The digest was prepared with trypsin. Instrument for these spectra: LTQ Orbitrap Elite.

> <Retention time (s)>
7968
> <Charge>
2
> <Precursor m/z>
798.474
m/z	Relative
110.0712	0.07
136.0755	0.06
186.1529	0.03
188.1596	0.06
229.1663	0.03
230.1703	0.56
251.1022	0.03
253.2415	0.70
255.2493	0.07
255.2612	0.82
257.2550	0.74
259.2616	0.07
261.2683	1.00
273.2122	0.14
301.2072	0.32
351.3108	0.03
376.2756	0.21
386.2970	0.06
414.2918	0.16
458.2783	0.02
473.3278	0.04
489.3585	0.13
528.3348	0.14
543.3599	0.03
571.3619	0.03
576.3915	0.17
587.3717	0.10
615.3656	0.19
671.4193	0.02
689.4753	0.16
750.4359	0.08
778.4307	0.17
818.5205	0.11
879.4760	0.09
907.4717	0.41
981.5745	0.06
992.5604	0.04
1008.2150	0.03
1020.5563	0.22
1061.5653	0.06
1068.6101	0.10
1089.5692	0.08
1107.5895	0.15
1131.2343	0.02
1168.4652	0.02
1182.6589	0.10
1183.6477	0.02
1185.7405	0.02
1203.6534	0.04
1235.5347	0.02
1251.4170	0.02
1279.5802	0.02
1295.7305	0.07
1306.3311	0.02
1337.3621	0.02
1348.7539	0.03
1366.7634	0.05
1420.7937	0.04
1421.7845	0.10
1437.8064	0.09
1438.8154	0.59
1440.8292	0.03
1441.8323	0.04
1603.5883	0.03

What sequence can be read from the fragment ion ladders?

The precursor ion at m/z 798.474 carries charge 2+, so its neutral mass is 1594.933 Da.

The y ladder begins at 19.018 (water plus a proton) and is read from the C-terminus:
y1 376.2756: +357.2578 = K(+229.16)
y2 489.3585: +113.0829 = L/I
y3 576.3915: +87.0330 = S
y4 689.4753: +113.0838 = L/I
y5 818.5205: +129.0452 = E
y6 981.5745: +163.0540 = Y
y7 1068.6101: +87.0356 = S
y8 1182.6589: +114.0488 = N
y9 1295.7305: +113.0716 = L/I
Mass difference, last y ion to MH+: 300.21 = A with the terminal +229.16

b ladder (N-terminus first), start = proton (1.007):
b1 301.2072: +300.1999 = A with the terminal +229.16
b2 414.2918: +113.0846 = L/I
b3 528.3348: +114.0430 = N
b4 615.3656: +87.0308 = S
b5 778.4307: +163.0651 = Y
b6 907.4717: +129.0410 = E
b7 1020.5563: +113.0846 = L/I
b8 1107.5895: +87.0332 = S
The whole peptide (MH+ - H2O) lies 470.34 above the last b ion, matching a gap that may be K(+229.16) + L/I (this step gives no order)

Result: (+229.16)-ALNSYELSIK(+229.16), 1594.934 Da (calculated). The ladders do not distinguish L from I.

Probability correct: 99%
Peak labels: 136.0755 = immonium Y | 230.1703 = tag ion | 273.2122 = a1 | 301.2072 = b1 | 376.2756 = y1 | 386.2970 = a2 | 414.2918 = b2 | 489.3585 = y2 | 528.3348 = b3 | 576.3915 = y3 | 587.3717 = a4 | 615.3656 = b4 | 689.4753 = y4 | 750.4359 = a5 | 778.4307 = b5 | 818.5205 = y5 | 879.4760 = a6 | 907.4717 = b6 | 981.5745 = y6 | 992.5604 = a7 | 1020.5563 = b7 | 1068.6101 = y7 | 1089.5692 = b8-H2O | 1107.5895 = b8 | 1182.6589 = y8 | 1203.6534 = b9-NH3 | 1295.7305 = y9